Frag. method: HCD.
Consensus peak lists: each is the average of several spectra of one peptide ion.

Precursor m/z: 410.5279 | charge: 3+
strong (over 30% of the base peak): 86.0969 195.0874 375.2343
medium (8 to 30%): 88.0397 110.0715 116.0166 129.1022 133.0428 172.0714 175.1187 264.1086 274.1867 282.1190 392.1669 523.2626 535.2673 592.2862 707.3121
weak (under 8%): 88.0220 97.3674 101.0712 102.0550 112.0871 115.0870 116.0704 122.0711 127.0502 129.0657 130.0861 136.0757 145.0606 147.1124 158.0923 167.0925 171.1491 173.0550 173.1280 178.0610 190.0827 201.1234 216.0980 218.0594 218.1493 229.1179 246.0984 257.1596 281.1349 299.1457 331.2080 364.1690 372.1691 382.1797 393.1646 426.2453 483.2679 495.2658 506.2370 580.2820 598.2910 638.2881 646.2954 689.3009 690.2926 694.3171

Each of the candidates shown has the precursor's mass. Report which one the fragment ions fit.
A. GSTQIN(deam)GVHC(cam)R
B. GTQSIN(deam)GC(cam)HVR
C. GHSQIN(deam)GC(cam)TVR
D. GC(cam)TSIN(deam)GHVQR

Selected: C, GHSQIN(deam)GC(cam)TVR.

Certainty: secure
Identified fragments: 175.12 y1 | 274.19 y2 | 375.23 y3 | 535.27 y4 | 592.29 y5 | 707.31 y6 | 195.09 b2 | 282.12 b3 | 523.26 b5 | 638.29 b6 | 158.09 y1-NH3 | 257.16 y2-NH3 | 689.30 y6-H2O | 690.29 y6-NH3 | 264.11 b3-H2O | 392.17 b4-H2O | 506.24 b5-NH3 | 167.09 a2 | 495.27 a5 | 145.06 int N(deam)G-CO | 173.06 int N(deam)G | 173.13 int TV-CO | 201.12 int TV | 216.10 int SQ | 218.06 int GC(cam) | 229.12 int IN(deam) | 86.10 imm. L/I | 101.07 imm. Q | 110.07 imm. H | 112.09 imm. R-NH3 | 133.04 imm. C(cam) | 393.16 b4-H2O 13C